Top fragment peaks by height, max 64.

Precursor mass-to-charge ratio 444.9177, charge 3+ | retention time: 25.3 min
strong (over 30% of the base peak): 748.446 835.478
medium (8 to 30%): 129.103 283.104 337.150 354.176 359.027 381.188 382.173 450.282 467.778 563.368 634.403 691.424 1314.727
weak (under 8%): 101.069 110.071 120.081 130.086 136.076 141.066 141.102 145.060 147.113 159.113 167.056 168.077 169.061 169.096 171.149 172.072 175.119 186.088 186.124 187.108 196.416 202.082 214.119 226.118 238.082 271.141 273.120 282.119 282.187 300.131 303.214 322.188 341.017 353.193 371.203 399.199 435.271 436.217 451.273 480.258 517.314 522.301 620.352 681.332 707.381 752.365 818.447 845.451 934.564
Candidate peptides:
- QGNVVSGGALFRK - 99%
Modified residues: none
Calculated mass: 1331.7310 Da
Precursor error: +0.2 ppm
Backbone bonds with an ion: 11 of 12
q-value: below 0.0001
Peaks accounted for: a1 (101.069); imm. F (120.081); y1-H2O (129.103); y1-NH3 (130.086); internal SG (145.060); y1 (147.113); internal VS-CO (159.113); b2-H2O (168.077); b2-NH3 (169.061); internal VS-H2O (169.096); internal GN (172.072); b2 (186.088); internal NV-CO (186.124); internal VS (187.108); internal SGG (202.082); internal NV (214.119); internal GNV (271.141); internal SGGA (273.120); b3-H2O (282.119); y4(2+) (282.187); b3-NH3 (283.104); b3 (300.131); y2 (303.214); a4 (371.203); b4-H2O (381.188); b4-NH3 (382.173); b4 (399.199); y3 (450.282); y9(2+) (467.778); b5-H2O (480.258); y10(2+) (517.314); y4 (563.368); y5 (634.403); b8-H2O (681.332); y6 (691.424); y7 (748.446); b9-H2O (752.365); y8-NH3 (818.447); y8 (835.478)

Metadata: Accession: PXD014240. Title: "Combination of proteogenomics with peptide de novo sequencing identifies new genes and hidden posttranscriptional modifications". Source species: Sordaria macrospora. The sample: strain: R19027 (wild type); genotype: wild type; genome: PRJNA391581; material: mycelium; time: 7 days; medium: BMM liquid medium; method: trypsin digestion, pH 8. Proteins were subjected to digestion with trypsin.